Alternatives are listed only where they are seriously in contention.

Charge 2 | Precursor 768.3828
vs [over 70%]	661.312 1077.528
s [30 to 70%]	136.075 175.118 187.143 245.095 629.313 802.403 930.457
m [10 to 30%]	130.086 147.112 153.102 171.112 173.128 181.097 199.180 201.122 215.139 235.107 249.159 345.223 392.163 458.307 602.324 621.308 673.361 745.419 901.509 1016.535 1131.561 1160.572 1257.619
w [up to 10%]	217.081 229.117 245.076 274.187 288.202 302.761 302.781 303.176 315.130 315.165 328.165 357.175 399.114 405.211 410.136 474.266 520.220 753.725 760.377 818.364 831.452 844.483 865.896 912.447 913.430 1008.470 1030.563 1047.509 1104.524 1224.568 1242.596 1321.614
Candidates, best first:
#1 TLPM(+15.99)FQEAQEAVR [99%]
Formula: C66H106N18O22S
Share of listed intensity explained: 60%
Observed mass: 1534.751 Da
Order taken from the database: T1-L2
Interpreted peaks:
internal-AV	171.112
y1	175.118
a2	187.143
b2	215.139
internal-PM(+15.99)	245.095
y2	274.187
y3	345.223
internal-PM(+15.99)F	392.163
y4	474.266
internal-PM(+15.99)FQ	520.220
y5	602.324
y11-CH4SO++	629.313
y11++	661.312
y6	673.361
y7	802.403
y8-H2O	912.447
y8-NH3	913.430
y8	930.457
y9	1077.528
y10-CH4SO	1160.572
y10	1224.568
y11-CH4SO	1257.619
y11	1321.614

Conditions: Peptides were generated by digestion with trypsin. Spectra were acquired on Q Exactive.